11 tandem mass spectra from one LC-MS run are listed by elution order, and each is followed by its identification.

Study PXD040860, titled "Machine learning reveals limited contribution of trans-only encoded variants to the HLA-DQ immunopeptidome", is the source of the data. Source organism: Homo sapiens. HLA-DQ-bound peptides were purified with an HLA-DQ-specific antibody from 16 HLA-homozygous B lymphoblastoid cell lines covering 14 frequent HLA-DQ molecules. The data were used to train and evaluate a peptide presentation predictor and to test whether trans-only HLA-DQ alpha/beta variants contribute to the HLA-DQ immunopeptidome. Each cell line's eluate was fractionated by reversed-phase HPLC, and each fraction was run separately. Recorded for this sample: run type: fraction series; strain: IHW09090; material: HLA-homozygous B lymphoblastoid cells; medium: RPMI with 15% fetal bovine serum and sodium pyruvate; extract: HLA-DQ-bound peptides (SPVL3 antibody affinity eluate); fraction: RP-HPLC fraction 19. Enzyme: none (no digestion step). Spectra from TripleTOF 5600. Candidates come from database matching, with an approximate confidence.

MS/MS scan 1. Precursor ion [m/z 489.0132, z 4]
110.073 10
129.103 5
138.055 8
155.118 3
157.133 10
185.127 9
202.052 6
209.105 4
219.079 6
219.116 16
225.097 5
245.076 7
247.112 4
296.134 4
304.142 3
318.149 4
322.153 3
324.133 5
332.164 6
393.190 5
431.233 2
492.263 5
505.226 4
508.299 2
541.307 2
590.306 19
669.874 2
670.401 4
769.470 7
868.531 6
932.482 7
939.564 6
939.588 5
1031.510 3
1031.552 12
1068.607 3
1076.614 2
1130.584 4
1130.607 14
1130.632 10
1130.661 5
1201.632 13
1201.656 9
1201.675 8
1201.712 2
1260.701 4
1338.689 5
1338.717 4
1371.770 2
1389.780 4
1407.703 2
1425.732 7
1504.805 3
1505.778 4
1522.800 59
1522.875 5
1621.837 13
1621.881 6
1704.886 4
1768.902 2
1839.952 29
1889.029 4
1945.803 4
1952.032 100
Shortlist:
1) LAM(+15.99)VPSHAVVARTVGGKED, 0.99
Mods: oxidation on M3; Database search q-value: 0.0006; Protein's organism: Bos taurus
Assigned peaks: 110.073 -> H immonium, 157.133 -> a2+, 185.127 -> b2+, 209.105 -> int HA, 219.079 -> int AM(+15.99), 219.116 -> int M(+15.99)V-CO, 225.097 -> int SH, 245.076 -> y2-H2O+, 247.112 -> int M(+15.99)V, 296.134 -> int SHA, 304.142 -> int PSH-H2O, 318.149 -> int AM(+15.99)V, 322.153 -> int PSH, 332.164 -> b3+, 393.190 -> int PSHA, 431.233 -> b4+, 505.226 -> y5+, 590.306 -> y17+++, 932.482 -> y9+, 1031.552 -> y10+, 1201.656 -> y12+, 1338.717 -> y13+, 1505.778 -> y15-NH3+, 1522.800 -> y15+, 1621.881 -> y16+, 1768.902 -> y17+, 1839.952 -> y18+

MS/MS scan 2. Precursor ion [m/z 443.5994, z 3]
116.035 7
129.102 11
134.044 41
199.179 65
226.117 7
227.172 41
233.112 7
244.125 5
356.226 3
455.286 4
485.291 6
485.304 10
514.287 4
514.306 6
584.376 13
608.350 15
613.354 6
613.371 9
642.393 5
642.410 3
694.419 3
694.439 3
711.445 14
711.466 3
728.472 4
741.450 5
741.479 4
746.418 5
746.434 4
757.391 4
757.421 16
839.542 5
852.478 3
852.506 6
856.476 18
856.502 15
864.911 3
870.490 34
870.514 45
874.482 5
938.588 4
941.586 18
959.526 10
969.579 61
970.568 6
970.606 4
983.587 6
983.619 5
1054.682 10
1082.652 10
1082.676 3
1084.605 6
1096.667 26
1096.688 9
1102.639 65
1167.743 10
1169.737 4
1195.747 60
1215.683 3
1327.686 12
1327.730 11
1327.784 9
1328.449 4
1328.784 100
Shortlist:
1) LLLDKGAKVSAVD, 0.99
Mods: none; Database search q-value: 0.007; Protein's organism: Homo sapiens
Assigned peaks: 116.035 -> y1-H2O+, 134.044 -> y1+, 199.179 -> a2+, 227.172 -> b2+, 233.112 -> y2+, 356.226 -> b7++, 455.286 -> b4+, 608.350 -> y12++, 694.419 -> b7-NH3+, 711.445 -> b7+, 746.418 -> y8+, 839.542 -> b8+, 856.476 -> y9-H2O+, 874.482 -> y9+, 938.588 -> b9+, 1084.605 -> y11-H2O+, 1096.667 -> b11+, 1167.743 -> a12+, 1195.747 -> b12+, 1215.683 -> y12+

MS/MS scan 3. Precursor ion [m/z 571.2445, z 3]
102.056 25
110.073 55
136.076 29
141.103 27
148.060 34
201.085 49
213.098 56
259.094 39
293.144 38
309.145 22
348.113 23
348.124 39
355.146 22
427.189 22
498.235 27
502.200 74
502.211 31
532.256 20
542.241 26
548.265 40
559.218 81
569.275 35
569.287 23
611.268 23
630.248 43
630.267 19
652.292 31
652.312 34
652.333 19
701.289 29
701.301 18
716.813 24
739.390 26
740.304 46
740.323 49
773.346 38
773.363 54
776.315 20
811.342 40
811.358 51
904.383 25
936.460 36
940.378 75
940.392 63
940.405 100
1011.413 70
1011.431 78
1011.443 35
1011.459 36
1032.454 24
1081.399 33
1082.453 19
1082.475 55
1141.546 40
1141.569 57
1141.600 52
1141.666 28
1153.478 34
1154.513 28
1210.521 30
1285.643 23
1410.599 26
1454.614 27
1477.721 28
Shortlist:
1) SPEPEAEAEAAAGPGPCE, 0.99
Mods: none; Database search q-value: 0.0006; Protein's organism: Homo sapiens
Assigned peaks: 102.056 -> E immonium, 148.060 -> y1+, 348.124 -> y3+, 502.200 -> y5+, 559.218 -> y6+, 611.268 -> b6+, 630.248 -> y7+, 701.289 -> y8+, 740.304 -> b7+, 811.342 -> b8+, 940.392 -> b9+, 1011.431 -> b10+, 1082.453 -> b11+, 1153.478 -> b12+, 1210.521 -> b13+

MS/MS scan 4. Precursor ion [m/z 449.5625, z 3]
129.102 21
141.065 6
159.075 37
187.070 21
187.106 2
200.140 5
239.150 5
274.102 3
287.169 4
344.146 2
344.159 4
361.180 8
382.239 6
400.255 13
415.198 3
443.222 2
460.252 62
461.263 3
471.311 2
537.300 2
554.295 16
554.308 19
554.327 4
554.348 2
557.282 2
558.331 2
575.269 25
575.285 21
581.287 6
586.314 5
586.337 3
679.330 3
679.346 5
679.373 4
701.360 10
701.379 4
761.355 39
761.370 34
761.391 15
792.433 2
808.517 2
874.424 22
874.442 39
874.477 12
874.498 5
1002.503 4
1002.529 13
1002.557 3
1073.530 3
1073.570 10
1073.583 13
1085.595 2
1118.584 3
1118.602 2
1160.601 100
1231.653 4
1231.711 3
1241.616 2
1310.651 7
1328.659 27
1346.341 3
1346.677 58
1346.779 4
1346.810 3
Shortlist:
1) DASAKLWDVREG, 0.99
Mods: none; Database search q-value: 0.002
Assigned peaks: 159.075 -> a2+, 187.070 -> b2+, 200.140 -> int AK, 274.102 -> b3+, 287.169 -> int SAK, 344.159 -> y3-NH3+, 361.180 -> y3+, 400.255 -> int SAKL, 415.198 -> int LWD, 443.222 -> y4-NH3+, 460.252 -> y4+, 537.300 -> y9++, 557.282 -> int WDVR, 575.285 -> y5+, 586.314 -> b6+, 761.355 -> y6+, 874.442 -> y7+, 1002.529 -> y8+, 1073.570 -> y9+, 1160.601 -> y10+, 1231.653 -> y11+

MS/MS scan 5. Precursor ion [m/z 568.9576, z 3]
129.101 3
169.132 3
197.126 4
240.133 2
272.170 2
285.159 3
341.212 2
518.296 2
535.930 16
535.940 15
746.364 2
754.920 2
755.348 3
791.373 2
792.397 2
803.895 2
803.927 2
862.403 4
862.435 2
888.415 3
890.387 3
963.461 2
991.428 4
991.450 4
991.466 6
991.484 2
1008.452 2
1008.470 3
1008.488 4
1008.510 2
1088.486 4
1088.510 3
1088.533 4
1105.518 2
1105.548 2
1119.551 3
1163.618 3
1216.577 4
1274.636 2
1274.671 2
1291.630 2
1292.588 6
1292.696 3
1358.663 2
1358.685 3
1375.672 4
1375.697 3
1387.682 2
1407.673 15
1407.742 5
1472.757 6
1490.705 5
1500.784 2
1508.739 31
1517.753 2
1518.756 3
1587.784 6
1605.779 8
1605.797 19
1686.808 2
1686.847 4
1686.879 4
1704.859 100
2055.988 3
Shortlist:
1) VPTDEARAFAEKNGLS, 0.90
Mods: none; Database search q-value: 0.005; Protein's organism: Homo sapiens
Assigned peaks: 169.132 -> a2+, 197.126 -> b2+, 518.296 -> y5+, 535.930 -> y15+++, 746.364 -> y14-NH3++, 1163.618 -> y11+, 1274.636 -> y12-H2O+, 1407.673 -> y13+, 1490.705 -> y14-H2O+, 1508.739 -> y14+, 1587.784 -> y15-H2O+, 1605.779 -> y15+, 1704.859 -> prec+

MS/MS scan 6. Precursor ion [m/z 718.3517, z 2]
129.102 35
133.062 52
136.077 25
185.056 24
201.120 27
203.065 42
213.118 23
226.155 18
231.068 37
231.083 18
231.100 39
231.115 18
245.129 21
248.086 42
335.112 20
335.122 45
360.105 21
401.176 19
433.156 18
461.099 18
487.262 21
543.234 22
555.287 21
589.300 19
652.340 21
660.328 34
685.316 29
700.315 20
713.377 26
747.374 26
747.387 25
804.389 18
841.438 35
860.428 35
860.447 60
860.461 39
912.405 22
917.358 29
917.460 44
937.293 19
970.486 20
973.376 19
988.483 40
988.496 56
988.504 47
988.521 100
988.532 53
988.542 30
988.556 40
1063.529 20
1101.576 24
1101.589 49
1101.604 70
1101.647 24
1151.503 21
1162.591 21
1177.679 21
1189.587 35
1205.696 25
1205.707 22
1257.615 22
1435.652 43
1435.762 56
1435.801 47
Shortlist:
1) FPKDTASLGAISDN, 0.90
Mods: none; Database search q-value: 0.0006; Protein's organism: Homo sapiens
Assigned peaks: 133.062 -> y1+, 245.129 -> b2+, 248.086 -> y2+, 335.122 -> y3+, 589.300 -> b5+, 652.340 -> b13++, 660.328 -> b6+, 747.374 -> b7+, 860.447 -> b8+, 917.460 -> b9+, 970.486 -> b10-H2O+, 988.504 -> b10+, 1101.589 -> b11+

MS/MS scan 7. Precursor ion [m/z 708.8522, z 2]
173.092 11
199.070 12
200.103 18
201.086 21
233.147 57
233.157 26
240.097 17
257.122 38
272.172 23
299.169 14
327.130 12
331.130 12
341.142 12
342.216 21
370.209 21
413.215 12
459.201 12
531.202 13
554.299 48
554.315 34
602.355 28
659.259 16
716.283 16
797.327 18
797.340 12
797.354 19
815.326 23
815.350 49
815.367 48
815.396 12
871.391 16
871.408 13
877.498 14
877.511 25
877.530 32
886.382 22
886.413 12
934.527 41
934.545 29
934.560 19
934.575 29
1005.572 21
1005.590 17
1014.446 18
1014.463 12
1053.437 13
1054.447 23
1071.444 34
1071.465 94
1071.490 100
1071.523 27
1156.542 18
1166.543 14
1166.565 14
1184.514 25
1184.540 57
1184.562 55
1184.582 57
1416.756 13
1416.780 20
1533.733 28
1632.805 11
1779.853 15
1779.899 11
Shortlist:
1) AESDQQGVAQGIIT, 0.99
Mods: none; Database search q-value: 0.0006; Protein's organism: Homo sapiens
Assigned peaks: 173.092 -> a2+, 201.086 -> b2+, 233.147 -> y2+, 257.122 -> int AQG, 299.169 -> int VAQ, 370.209 -> int AQGI, 413.215 -> int QQGV, 531.202 -> b5+, 602.355 -> y6+, 659.259 -> b6+, 716.283 -> b7+, 797.340 -> b8-H2O+, 815.350 -> b8+, 886.382 -> b9+, 1014.446 -> b10+, 1054.447 -> b11-NH3+, 1071.465 -> b11+, 1166.543 -> b12-H2O+, 1184.562 -> b12+

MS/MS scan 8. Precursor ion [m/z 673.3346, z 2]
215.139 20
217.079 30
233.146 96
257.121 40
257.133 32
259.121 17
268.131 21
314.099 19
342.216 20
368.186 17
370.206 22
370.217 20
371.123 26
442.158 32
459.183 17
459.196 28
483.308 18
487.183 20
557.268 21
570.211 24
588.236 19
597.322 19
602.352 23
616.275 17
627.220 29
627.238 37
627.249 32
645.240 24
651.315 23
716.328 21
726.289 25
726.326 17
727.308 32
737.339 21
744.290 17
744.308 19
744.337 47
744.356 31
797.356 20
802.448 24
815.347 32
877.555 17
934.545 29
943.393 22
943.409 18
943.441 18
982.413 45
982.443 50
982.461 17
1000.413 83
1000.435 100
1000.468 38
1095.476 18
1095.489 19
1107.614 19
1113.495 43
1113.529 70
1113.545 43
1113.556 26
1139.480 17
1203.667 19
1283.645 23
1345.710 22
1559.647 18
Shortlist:
1) ESDQQGVAQGIIT, 0.99
Mods: none; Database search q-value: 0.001; Protein's organism: Homo sapiens
Assigned peaks: 215.139 -> y2-H2O+, 217.079 -> b2+, 233.146 -> y2+, 257.121 -> int AQG, 314.099 -> b3-H2O+, 370.206 -> int AQGI, 442.158 -> b4-H2O+, 459.183 -> int SDQQ, 570.211 -> b5-H2O+, 588.236 -> b5+, 602.352 -> y6+, 627.238 -> b6-H2O+, 645.240 -> b6+, 726.289 -> b7-H2O+, 744.308 -> b7+, 797.356 -> b8-H2O+, 815.347 -> b8+, 943.409 -> b9+, 982.413 -> b10-H2O+, 1000.435 -> b10+, 1095.489 -> b11-H2O+, 1113.529 -> b11+

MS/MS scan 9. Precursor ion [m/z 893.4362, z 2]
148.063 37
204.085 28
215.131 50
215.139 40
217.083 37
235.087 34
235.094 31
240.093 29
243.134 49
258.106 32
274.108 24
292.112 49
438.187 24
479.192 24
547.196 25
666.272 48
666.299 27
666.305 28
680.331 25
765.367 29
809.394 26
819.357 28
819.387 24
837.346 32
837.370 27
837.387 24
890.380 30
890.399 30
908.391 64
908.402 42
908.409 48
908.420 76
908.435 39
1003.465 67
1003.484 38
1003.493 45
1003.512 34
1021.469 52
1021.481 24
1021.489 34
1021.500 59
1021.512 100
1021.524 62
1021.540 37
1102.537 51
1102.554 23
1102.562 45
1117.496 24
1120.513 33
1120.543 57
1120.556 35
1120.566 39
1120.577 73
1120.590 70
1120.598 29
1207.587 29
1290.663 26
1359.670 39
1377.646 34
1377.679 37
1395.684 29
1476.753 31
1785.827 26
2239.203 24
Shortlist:
1) EIIDDNHAIVSTSVGSE, 0.90
Mods: none; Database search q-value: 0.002; Protein's organism: Homo sapiens
Assigned peaks: 148.063 -> y1+, 215.139 -> a2+, 217.083 -> y2-H2O+, 235.094 -> y2+, 243.134 -> b2+, 274.108 -> y3-H2O+, 292.112 -> y3+, 666.299 -> y7+, 765.367 -> y8+, 819.357 -> b7-H2O+, 837.370 -> b7+, 890.399 -> b8-H2O+, 908.409 -> b8+, 1003.484 -> b9-H2O+, 1021.500 -> b9+, 1102.554 -> b10-H2O+, 1120.566 -> b10+, 1207.587 -> b11+, 1377.679 -> b13-H2O+, 1395.684 -> b13+, 1476.753 -> b14-H2O+

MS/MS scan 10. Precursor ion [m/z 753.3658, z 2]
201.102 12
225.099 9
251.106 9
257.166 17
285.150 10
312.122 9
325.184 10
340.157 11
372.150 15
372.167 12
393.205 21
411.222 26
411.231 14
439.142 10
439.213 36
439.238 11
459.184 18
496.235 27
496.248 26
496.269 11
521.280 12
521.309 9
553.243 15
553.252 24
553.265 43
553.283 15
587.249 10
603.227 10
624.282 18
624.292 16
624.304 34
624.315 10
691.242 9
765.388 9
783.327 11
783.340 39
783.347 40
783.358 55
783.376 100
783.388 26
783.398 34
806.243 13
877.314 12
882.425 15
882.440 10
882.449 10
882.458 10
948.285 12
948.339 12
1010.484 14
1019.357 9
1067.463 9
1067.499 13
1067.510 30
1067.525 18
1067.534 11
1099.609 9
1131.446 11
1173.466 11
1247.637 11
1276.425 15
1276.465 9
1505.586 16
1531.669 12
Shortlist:
1) (-17.03)-QDLVGGAVPVQSHSE, 0.99
Mods: cyclisation to pyroglutamate on the N-terminus; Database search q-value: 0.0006; Protein's organism: Homo sapiens
Assigned peaks: 325.184 -> int PVQ, 340.157 -> b3+, 372.150 -> y3+, 411.222 -> a4+, 439.213 -> b4+, 459.184 -> y4+, 496.235 -> b5+, 553.265 -> b6+, 587.249 -> y5+, 624.304 -> b7+, 783.358 -> y7+, 882.425 -> y8+, 1010.484 -> y10+, 1067.510 -> y11+

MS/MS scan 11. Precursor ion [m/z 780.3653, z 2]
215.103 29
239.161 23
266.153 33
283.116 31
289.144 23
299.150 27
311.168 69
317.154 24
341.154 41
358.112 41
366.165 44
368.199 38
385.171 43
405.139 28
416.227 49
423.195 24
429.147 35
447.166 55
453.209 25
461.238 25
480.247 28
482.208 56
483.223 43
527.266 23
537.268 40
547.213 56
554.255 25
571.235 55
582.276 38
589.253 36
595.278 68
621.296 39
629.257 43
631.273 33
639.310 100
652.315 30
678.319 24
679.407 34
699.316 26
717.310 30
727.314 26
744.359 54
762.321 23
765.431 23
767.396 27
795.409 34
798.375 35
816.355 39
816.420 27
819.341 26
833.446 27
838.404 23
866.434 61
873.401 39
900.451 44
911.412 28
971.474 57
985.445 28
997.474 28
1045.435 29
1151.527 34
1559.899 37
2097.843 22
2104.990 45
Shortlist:
1) DSLSDAAGVGVDGPNVS, 0.90
Mods: none; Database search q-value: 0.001; Protein's organism: Homo sapiens
Assigned peaks: 385.171 -> b4-H2O+, 571.235 -> b6-H2O+, 589.253 -> b6+, 717.310 -> b8+, 744.359 -> y8+, 798.375 -> b9-H2O+, 873.401 -> b10+, 900.451 -> y10+